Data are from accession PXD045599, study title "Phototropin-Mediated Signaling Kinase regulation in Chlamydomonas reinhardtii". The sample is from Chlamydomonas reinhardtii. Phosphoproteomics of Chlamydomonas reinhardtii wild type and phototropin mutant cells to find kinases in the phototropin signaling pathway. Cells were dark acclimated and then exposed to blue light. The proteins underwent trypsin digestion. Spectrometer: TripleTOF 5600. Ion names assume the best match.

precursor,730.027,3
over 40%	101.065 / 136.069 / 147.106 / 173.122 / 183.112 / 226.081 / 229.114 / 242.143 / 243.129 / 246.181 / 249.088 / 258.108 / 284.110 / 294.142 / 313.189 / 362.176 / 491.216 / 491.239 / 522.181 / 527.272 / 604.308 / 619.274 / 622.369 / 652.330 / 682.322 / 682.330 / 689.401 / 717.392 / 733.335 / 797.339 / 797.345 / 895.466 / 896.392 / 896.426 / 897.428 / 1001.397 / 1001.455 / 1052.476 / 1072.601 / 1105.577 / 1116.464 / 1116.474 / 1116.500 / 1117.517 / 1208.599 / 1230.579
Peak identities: 246.181 y2+ +VK, 682.322 y6+, 797.339 y7+ +D, 1116.464 y10+ +DGF, 249.088 b2+ +TM(ox), 362.176 b3+ +L, 491.216 b4+ +E, 604.308 b5+ +L, 717.392 b6+ +L, 733.335 y7-CH4SO+
Putative peptide: TM(ox)LELLNQLDGFDSM(ox)SDVK [85%]
Molecular formula: C92H150N22O35S2
Calculated mass: 2187.0075 Da
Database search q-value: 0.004
Source protein: AAA+ ATPase domain-containing protein (CHLRE_07g329700v5, A8IHB3)
Location: 311-329
Protein's organism: Chlamydomonas reinhardtii
Order not fixed by the main ion series: T1-M2, N7-L9, D10-F12, S14-D17, V18-K19